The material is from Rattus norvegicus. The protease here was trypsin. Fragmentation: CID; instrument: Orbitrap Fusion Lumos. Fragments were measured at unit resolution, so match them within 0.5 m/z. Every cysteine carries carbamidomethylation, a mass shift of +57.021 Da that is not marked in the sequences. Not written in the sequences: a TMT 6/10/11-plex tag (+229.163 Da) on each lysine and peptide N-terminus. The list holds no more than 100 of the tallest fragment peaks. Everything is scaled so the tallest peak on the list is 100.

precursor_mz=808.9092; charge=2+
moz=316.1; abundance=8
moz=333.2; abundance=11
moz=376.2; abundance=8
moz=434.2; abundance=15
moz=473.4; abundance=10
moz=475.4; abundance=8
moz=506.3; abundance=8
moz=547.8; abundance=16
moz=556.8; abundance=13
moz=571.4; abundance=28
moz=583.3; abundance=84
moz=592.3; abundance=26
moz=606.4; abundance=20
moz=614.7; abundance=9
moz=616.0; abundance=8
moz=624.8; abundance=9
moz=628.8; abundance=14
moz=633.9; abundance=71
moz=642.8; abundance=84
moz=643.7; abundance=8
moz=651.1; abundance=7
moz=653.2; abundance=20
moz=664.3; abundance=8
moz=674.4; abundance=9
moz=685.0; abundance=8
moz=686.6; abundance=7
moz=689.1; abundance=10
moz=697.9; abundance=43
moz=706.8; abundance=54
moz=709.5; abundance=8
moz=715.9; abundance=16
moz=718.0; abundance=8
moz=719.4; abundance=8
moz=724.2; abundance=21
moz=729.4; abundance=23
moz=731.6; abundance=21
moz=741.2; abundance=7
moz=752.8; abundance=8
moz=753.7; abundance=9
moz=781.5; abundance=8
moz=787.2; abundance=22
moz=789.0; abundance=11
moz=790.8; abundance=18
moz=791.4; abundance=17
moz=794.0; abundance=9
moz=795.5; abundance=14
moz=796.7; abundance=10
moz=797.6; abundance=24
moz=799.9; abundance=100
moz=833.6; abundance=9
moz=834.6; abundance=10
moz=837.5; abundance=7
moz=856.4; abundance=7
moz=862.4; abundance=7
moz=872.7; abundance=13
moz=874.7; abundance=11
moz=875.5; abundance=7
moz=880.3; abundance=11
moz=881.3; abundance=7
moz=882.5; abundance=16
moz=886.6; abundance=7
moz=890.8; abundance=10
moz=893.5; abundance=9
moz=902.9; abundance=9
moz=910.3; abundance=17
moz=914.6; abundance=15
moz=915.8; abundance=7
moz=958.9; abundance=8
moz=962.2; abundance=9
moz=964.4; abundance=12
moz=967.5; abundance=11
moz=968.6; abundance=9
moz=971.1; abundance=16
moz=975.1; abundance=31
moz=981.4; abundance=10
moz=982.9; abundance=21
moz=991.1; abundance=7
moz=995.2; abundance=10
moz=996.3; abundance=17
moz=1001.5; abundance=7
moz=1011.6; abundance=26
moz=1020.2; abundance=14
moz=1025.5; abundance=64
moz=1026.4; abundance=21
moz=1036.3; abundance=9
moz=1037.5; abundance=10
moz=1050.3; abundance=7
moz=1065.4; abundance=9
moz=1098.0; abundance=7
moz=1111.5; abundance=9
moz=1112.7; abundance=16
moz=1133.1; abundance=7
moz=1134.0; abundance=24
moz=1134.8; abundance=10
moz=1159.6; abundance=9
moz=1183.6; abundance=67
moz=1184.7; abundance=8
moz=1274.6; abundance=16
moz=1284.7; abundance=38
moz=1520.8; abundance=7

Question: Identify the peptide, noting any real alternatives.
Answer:
- IYFAGTETATQW (almost certain)

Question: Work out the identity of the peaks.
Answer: 333.2 y2, 434.2 y3, 606.4 y5, 893.5 y8, 964.4 y9, 1111.5 y10, 1274.6 y11, 506.3 b2, 781.5 b5, 882.5 b6, 1011.6 b7, 1112.7 b8, 1183.6 b9, 1284.7 b10, 316.1 y2-NH3, 799.9 p-H2O++, 1184.7 b9 13C

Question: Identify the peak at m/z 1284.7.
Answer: m/z 1284.7 is labelled b10, which refers to the first 10 residues (IYFAGTETAT), charge 1+.

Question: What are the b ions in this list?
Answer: b2, b5, b6, b7, b8, b9 and b10.

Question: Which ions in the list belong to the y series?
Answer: y2, y3, y5, y8, y9, y10 and y11.